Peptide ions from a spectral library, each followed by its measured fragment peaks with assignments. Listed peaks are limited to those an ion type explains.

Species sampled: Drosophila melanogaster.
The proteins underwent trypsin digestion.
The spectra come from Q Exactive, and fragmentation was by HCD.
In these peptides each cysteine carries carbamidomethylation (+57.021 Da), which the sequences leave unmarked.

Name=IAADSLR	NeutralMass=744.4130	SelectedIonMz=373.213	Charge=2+
|ProductMz|Rel. Int.|Ion|
|:-:|:-:|:-:|
|112.087|94|immonium R-NH3|
|115.087|151|int. AA-CO|
|143.082|84|int. AA|
|157.133|675|a2|
|158.092|272|y1-NH3|
|173.129|265|int. SL-CO|
|175.119|881|y1|
|183.113|81|int. SL-H2O|
|185.129|291|b2|
|201.123|353|int. SL|
|256.092|113|int. ADS-H2O|
|271.176|138|y2-NH3|
|274.102|111|int. ADS|
|288.203|134|y2|
|358.207|97|y3-NH3|
|375.234|999|y3|
|490.262|190|y4|
|561.300|605|y5|
|632.338|886|y6|
Posterior probability: 99%

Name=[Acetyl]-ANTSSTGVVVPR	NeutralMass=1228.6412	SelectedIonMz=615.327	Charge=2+
|ProductMz|Rel. Int.|Ion|
|:-:|:-:|:-:|
|114.055|146|b1|
|158.092|143|y1-NH3|
|175.119|357|y1|
|228.098|133|b2|
|255.145|999|y2-NH3|
|272.172|672|y2|
|311.134|112|b3-H2O|
|329.145|141|b3|
|371.239|119|y3|
|398.167|107|b4-H2O|
|470.305|147|y4|
|626.398|172|y6|
|727.442|131|y7|
|814.483|252|y8|
|901.508|185|y9|
Posterior probability: 99%

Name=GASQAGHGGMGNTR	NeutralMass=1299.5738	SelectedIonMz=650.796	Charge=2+
|ProductMz|Rel. Int.|Ion|
|:-:|:-:|:-:|
|101.072|251|a2|
|110.072|548|immonium H|
|112.087|135|immonium R-NH3|
|129.066|249|b2|
|175.119|383|y1|
|195.088|234|int. GH|
|216.099|411|b3|
|415.195|178|b5|
|447.230|139|y4|
|635.299|250|y6|
|692.316|999|y7|
|829.367|252|y8|
|886.396|454|y9|
|957.429|324|y10|
Posterior probability: 99%

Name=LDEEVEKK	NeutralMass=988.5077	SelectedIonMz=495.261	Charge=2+
|ProductMz|Rel. Int.|Ion|
|:-:|:-:|:-:|
|102.055|113|immonium E|
|129.102|999|y1-H2O|
|130.087|262|y1-NH3|
|147.113|370|y1|
|201.123|212|a2|
|229.118|182|b2|
|257.197|64|y2-H2O|
|275.208|261|y2|
|374.121|181|int. DEE|
|386.240|97|y3-H2O|
|404.252|80|y3|
|503.319|96|y4|
|632.356|71|y5|
|743.389|60|y6-H2O|
|761.407|81|y6|
|876.432|91|y7|
Posterior probability: 99%

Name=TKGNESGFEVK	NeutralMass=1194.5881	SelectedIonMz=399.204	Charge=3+
|ProductMz|Rel. Int.|Ion|
|:-:|:-:|:-:|
|102.055|388|immonium E|
|120.081|920|immonium F|
|129.102|999|y1-H2O|
|130.086|366|y1-NH3|
|147.113|515|y1|
|172.072|99|int. GN|
|177.102|465|int. GF-CO|
|205.097|374|int. GF|
|212.140|53|b2-H2O|
|230.151|79|b2|
|246.181|390|y2|
|249.122|77|int. FE-CO|
|277.118|149|int. FE|
|292.128|77|int. SGF|
|334.140|218|int. GFE|
|357.214|258|y3-H2O|
|375.224|80|y3|
|384.188|63|b4-NH3|
|401.216|99|b4|
|522.292|81|y4|
|579.314|216|y5|
Posterior probability: 99%